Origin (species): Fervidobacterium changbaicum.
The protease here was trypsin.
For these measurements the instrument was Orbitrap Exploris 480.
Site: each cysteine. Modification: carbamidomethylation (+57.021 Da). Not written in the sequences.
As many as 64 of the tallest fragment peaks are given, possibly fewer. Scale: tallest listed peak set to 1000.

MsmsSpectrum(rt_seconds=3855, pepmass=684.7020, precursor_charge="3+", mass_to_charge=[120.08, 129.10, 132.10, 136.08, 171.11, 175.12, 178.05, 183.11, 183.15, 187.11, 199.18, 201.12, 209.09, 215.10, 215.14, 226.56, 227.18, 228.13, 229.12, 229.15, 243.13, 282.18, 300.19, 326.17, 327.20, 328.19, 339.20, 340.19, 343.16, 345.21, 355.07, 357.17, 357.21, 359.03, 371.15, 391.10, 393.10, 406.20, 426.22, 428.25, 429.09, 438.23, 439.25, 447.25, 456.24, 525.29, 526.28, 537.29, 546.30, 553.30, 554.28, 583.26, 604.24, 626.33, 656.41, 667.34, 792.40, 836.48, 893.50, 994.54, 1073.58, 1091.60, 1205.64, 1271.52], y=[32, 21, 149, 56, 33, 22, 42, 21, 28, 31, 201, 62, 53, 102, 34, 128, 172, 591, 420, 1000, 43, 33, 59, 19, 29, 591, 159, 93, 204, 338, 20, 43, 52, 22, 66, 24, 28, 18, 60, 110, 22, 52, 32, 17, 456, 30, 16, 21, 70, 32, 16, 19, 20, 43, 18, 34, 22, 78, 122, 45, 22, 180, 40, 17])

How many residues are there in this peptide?
20 amino acid residues.

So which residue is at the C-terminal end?
It is arginine (R).

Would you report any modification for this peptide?
Negative.

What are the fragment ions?
175.12 = y1; 426.22 = y4; 525.29 = y5; 626.33 = y6; 836.48 = y8; 893.50 = y9; 447.25 = y9++; 994.54 = y10; 1091.60 = y11; 546.30 = y11++; 1205.64 = y12; 792.40 = y16++; 227.18 = b2; 1073.58 = y11-H2O; 537.29 = y11-H2O++; 199.18 = a2; 136.08 = Imm-Y

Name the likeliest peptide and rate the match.
IILEYGSANPTGPLTVGHGR (confidence 0.90); or ILLEYGSANPTGPLTVGHGR (confidence 0.10)
I/L variants: identical fragment masses.

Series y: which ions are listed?
y1, y4, y5, y6, y8, y9, y10, y11, y12 and y16.

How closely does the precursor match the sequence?
m/z (calc) = 684.7006; error = +2.0 ppm.

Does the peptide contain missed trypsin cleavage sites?
No, none.